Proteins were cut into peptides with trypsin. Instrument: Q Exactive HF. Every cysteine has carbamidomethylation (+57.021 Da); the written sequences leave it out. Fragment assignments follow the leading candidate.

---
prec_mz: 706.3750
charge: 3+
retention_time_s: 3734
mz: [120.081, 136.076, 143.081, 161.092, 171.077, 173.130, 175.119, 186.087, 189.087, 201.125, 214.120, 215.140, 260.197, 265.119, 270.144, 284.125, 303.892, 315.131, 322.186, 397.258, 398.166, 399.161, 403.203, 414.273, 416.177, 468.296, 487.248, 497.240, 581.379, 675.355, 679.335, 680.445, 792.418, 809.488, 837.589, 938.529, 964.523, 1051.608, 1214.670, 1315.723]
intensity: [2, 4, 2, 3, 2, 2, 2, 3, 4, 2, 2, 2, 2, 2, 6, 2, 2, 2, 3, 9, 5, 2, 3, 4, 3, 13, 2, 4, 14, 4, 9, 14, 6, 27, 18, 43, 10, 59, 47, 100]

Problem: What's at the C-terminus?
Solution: It is lysine (K).

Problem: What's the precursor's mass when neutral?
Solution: (m/z − 1.00728) × 3 = 2116.103 Da.

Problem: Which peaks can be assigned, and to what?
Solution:
y2 260.197
y3 397.258
y4 468.296
y5 581.379
y6 680.445
y7 809.488
y8 938.529
y9 1051.608
y10 1214.670
y11 1315.723
b2 189.087
b2-H2O 171.077
b3-H2O 270.144
a2 161.092
int TV-CO 173.130
int NA 186.087
int TV 201.125
int VN 214.120
int TY 265.119
int NAE 315.131
int IAH 322.186
int NAET 416.177
imm(Y) 136.076

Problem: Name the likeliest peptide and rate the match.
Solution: STVNAETVTYLEEVIAHLK
ID confidence: 99%

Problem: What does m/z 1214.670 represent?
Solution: Peak m/z 1214.670 -> y10: the last 10 residues (YLEEVIAHLK), charge 1+.

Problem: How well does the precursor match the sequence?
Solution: -1.0 ppm, based on a calculated m/z of 706.3757.

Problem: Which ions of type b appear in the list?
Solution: b2.

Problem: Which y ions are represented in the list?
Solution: y2, y3, y4, y5, y6, y7, y8, y9, y10 and y11.